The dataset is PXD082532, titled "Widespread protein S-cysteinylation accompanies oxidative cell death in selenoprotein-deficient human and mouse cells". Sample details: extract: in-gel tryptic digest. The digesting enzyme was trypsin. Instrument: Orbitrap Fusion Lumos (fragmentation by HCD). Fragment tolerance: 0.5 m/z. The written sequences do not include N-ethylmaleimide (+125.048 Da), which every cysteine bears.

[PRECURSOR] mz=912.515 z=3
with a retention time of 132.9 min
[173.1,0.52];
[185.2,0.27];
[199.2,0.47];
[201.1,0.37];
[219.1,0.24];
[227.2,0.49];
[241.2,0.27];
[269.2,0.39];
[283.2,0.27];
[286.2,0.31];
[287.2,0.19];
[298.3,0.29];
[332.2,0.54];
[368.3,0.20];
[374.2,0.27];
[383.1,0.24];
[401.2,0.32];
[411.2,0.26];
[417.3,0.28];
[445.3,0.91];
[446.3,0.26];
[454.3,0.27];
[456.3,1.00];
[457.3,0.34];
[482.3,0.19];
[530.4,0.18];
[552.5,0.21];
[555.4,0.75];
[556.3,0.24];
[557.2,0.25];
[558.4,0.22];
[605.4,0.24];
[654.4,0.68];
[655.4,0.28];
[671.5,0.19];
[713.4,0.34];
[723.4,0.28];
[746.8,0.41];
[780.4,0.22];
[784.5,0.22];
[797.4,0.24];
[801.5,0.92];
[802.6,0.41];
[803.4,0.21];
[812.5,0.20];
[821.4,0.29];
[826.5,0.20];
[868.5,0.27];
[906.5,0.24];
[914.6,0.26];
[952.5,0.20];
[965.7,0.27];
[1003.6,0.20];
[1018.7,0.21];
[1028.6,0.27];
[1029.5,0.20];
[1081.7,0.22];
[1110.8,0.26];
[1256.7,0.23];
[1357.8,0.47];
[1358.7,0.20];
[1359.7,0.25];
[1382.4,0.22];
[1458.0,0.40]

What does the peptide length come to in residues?
The peptide has 25 residues.

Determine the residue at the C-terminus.
R, arginine.

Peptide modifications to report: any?
Nope.

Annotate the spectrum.
199.2 [a2] | 227.2 [b2] | 374.2 [b3] | 401.2 [y7(2+)] | 417.3 [a4] | 445.3 [b4] | 446.3 [b4+i] | 456.3 [y4] | 457.3 [y4+i] | 530.4 [a5] | 555.4 [y5] | 556.3 [y5+i] | 654.4 [y6] | 784.5 [y7-NH3] | 801.5 [y7] | 802.6 [y7+i] | 826.5 [b8] | 914.6 [y8] | 1003.6 [y18-H2O(2+)] | 1028.6 [y9] | 1029.5 [y9+i] | 1081.7 [a11] | 1256.7 [y10] | 1357.8 [y11] | 1358.7 [y11+i]

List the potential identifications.
IIFALPGNPVSAVVTCNLFVVPALR
ID confidence: 99%
Competing matches: n/a